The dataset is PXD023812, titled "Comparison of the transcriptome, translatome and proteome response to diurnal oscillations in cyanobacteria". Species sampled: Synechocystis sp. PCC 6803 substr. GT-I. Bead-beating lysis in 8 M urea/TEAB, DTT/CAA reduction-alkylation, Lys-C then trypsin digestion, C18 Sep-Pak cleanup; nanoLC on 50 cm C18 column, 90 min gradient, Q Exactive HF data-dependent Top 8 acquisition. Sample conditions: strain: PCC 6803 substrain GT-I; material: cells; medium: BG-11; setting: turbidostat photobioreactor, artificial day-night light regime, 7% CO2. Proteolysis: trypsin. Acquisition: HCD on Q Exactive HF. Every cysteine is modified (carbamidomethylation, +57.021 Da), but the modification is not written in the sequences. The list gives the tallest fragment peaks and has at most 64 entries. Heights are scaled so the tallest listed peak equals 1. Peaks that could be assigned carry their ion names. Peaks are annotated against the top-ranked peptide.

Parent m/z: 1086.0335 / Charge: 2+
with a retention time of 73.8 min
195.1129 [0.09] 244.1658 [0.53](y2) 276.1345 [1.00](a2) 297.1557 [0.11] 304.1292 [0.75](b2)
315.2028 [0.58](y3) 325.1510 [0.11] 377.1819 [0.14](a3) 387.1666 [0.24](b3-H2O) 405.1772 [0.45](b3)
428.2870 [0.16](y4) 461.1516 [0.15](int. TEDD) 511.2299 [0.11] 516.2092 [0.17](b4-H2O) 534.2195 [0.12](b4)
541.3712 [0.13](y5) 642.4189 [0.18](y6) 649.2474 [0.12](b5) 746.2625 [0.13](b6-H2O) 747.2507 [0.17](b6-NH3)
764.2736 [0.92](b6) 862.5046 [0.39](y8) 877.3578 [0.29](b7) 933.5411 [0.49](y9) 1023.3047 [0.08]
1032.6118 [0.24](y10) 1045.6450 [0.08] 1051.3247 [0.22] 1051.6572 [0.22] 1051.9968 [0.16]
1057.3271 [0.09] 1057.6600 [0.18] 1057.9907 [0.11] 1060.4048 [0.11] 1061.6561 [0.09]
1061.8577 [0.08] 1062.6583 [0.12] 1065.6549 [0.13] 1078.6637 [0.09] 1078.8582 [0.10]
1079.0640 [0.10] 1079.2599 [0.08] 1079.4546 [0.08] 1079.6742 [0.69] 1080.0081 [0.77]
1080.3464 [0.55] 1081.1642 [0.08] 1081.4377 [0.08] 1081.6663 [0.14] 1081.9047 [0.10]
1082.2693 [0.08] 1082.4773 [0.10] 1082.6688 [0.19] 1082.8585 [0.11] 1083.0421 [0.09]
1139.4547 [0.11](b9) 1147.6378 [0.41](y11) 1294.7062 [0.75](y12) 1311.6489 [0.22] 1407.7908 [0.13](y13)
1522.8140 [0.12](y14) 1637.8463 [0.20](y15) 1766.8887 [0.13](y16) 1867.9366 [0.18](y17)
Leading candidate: [Delta:H(2)C(2)]-NYTEDDIFDVAGYTLIAPK, probability 80%
Measured neutral mass: 2170.052 Da